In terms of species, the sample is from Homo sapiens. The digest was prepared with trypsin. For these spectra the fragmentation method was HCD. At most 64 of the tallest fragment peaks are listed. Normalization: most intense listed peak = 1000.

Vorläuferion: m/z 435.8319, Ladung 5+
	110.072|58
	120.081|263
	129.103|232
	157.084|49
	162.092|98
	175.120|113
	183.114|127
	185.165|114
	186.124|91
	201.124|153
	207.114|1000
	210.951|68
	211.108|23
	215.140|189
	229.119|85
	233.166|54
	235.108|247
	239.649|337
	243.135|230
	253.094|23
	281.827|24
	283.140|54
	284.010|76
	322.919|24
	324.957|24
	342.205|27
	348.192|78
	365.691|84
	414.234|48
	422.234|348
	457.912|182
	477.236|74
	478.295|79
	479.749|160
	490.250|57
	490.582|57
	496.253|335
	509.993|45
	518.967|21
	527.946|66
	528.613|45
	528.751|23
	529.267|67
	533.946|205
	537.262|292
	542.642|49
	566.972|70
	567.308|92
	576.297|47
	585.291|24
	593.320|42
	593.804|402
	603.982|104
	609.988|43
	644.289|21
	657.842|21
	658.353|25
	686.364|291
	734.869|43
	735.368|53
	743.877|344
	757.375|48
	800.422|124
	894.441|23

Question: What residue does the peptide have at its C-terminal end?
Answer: R, arginine.

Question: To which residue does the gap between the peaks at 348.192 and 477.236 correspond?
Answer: Subtraction gives 129.044, which matches the residue mass of glutamate (E) (129.043).

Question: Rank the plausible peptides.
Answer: SFLEVLDGKIDDLHDFRR
Reliability: 0.99

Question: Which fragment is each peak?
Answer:
ion	m/z
imm(H)	110.072
imm(F)	120.081
y1	175.120
internal GK	186.124
internal EV-CO	201.124
a2	207.114
internal EV-H2O	211.108
internal LE-CO	215.140
internal EV	229.119
b2	235.108
y3^2+	239.649
internal LE	243.135
internal HD	253.094
y6^3+	281.827
internal LEV	342.205
b3	348.192
y5^2+	365.691
internal LDGK	414.234
y6^2+	422.234
y11^3+	457.912
b4	477.236
y3	478.295
y7^2+	479.749
y12^3+	496.253
y8-NH3^2+	528.751
y13^3+	533.946
y8^2+	537.262
y14^3+	566.972
y14^3+ iso1	567.308
y9-NH3^2+	585.291
y4	593.320
y9^2+	593.804
y15^3+	609.988
y11^2+	686.364
y12-H2O^2+	734.869
y12-NH3^2+	735.368
y12^2+	743.877
y13^2+	800.422

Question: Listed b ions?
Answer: b2, b3 and b4.

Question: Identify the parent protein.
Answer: Homer protein homolog 2 (HOMER2, Q9NSB8), residues 328 to 345.

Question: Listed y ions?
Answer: y1, y3, y4, y5, y6, y7, y8, y9, y11, y12, y13, y14 and y15.

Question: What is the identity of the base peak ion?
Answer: m/z 207.114 is assigned as a2, that is, the first 2 residues (SF), charge 1+, minus CO.